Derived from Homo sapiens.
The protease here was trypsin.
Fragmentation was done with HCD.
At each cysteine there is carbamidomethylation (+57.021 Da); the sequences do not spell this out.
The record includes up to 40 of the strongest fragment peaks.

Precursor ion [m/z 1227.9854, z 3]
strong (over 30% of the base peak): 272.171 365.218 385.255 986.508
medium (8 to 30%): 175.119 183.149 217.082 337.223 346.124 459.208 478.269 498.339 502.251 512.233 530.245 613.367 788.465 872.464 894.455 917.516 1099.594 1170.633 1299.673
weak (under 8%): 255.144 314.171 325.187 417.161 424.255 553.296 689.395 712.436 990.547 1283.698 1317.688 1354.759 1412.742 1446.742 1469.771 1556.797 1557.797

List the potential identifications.
SEELAPGPIPQVVEPIGVALESGIEAINCVDLLPR
Estimated confidence: almost certain, 99%

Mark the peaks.
175.119 (y1+); 217.082 (b2+); 255.144 (y2-NH3+); 272.171 (y2+); 314.171 (ELA internal); 325.187 (PQV internal); 346.124 (b3+); 365.218 (PGPI internal); 385.255 (y3+); 424.255 (PQVV internal); 459.208 (b4+); 498.339 (y4+); 502.251 (a5+); 512.233 (b5-H2O+); 530.245 (b5+); 553.296 (PQVVE internal); 613.367 (y5+); 712.436 (y6+); 872.464 (y7+); 894.455 (b9+); 986.508 (y8+); 1099.594 (y9+); 1170.633 (y10+); 1299.673 (y11+); 1412.742 (y12+); 1446.742 (b14+); 1469.771 (y13+); 1556.797 (y14+); 1557.797 (y14+ M+1)

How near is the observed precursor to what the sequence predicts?
Referenced to the computed m/z of 1227.9851, the error is +0.2 ppm.

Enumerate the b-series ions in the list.
b2, b3, b4, b5, b9 and b14.

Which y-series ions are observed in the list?
y1, y2, y3, y4, y5, y6, y7, y8, y9, y10, y11, y12, y13 and y14.

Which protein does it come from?
Spermatogenesis-associated protein 31H1 (SPATA31H1, Q68DN1), residues 603 to 637.